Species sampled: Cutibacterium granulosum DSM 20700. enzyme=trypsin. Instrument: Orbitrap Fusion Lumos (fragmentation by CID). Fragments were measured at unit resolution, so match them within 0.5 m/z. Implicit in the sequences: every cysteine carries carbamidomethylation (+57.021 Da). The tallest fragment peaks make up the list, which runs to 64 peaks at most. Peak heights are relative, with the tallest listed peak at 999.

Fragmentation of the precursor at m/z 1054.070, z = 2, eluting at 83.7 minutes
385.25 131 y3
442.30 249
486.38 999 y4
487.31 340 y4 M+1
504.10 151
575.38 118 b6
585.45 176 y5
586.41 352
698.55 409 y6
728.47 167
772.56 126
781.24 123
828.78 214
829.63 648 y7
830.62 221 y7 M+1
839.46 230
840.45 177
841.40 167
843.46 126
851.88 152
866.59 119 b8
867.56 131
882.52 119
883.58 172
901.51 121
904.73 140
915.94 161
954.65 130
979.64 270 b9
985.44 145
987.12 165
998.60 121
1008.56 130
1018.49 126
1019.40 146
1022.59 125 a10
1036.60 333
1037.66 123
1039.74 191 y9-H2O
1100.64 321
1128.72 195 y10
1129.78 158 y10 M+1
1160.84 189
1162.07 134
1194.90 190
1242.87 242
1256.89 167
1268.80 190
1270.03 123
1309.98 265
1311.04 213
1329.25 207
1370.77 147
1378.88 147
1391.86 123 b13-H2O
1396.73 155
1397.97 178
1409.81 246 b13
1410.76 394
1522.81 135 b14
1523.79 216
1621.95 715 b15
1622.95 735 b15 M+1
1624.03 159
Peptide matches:
#1 STLAAMYQIADIMIVTPLR 0.99
Calculated mass: 2106.1217 Da; Intensity explained: 43%; Bonds covered: 8 of 18; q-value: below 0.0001; Precursor neutral mass: 2106.125 Da